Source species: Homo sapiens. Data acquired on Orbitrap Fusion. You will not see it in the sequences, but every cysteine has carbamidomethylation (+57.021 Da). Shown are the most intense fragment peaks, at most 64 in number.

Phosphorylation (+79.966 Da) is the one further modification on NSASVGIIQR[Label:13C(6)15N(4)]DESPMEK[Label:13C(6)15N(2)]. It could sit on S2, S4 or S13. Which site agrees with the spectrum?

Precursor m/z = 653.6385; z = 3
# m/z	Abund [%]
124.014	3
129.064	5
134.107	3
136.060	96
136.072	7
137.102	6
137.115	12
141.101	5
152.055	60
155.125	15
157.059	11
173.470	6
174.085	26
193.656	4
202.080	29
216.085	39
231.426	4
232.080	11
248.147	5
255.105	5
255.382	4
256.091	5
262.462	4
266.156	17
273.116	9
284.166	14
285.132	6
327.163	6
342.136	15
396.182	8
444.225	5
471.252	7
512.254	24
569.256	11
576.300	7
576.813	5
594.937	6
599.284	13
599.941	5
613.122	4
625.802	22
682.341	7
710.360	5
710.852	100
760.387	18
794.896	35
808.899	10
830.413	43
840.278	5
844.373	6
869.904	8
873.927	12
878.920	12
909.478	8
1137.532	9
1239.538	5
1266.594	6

The site of modification is S4; the peptide is NSAS[Phospho]VGIIQR[Label:13C(6)15N(4)]DESPMEK[Label:13C(6)15N(2)]. S4 accounts for b2+ at 202.080 and b3+ at 273.116, which S2 cannot do. When tested against y10++ at 625.802, y12++ at 710.852 and y13++ at 760.387, the placement at S4 holds and the placement at S13 does not.

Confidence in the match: 99%
Fragment matches: 710.852: y12++ | 830.413: y15-H3PO4++ | 794.896: y14-H3PO4++ | 202.080: b2+ | 174.085: a2+ | 512.254: y4+ | 625.802: y10++ | 760.387: y13++ | 266.156: y2-H2O+ | 155.125: y1+ | 342.136: b4-H3PO4+ | 284.166: y2+ | 599.284: y5+ | 137.115: y1-H2O+ | 873.927: y16-H3PO4++ | 569.256: y9++ | 1137.532: y9+ | 273.116: b3+ | 682.341: y11++ | 256.091: b3-NH3+ | 255.105: b3-H2O+